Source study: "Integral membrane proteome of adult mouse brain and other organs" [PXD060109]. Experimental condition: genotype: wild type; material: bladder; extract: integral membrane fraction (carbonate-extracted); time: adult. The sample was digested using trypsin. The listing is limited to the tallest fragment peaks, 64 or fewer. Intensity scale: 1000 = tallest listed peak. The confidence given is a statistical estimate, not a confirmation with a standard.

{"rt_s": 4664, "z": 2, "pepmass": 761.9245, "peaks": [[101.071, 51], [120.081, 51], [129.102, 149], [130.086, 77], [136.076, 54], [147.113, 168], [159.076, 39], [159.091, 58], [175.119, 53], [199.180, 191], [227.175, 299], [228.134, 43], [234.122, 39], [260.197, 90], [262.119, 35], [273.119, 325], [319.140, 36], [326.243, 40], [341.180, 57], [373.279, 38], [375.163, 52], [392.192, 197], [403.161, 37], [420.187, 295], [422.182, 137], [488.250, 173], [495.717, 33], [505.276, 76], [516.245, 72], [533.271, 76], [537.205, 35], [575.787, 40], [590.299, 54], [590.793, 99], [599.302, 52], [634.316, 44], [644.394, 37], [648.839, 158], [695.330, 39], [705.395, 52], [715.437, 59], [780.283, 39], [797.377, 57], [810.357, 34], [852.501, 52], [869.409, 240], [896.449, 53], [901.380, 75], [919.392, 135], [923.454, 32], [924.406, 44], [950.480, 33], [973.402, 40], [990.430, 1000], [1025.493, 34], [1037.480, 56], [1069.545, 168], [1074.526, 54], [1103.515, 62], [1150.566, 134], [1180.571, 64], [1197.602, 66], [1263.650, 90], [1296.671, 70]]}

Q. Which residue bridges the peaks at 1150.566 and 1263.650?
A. A residue mass of 113.084, that of leucine or isoleucine (L/I), matches the observed gap of 113.084.

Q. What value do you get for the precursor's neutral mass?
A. 1521.834 Da, which is the difference m/z − 1.00728 multiplied by 2.

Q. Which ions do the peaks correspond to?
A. 147.113 y1 +K | 260.197 y2 +I | 373.279 y3 +L | 644.394 y6 +AAE | 715.437 y7 +A | 852.501 y8 +H | 1069.545 y10 +GC(cam) | 1197.602 y11 +Q | 599.302 y11 2+ | 1296.671 y12 +V | 648.839 y12 2+ | 227.175 b2 +IL | 326.243 b3 +V | 950.480 b9 | 1150.566 b11 +AE | 575.787 b11 2+ | 1263.650 b12 +L | 129.102 y1-H2O | 130.086 y1-NH3 | 1180.571 y11-NH3 | 590.299 y11-H2O 2+ | 590.793 y11-NH3 2+ | 199.180 a2 | 101.071 Q immonium

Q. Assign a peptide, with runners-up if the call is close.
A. ILVQGC(cam)HAAAELIK [very high, 99%]
Likely interfering peptide: KRPDFASSGQWEVYTQSNGK [z=3] - 533.271 y5 | 634.316 y6 | 797.377 y7 | 896.449 y8 | 1025.493 y9 | 1074.526 b10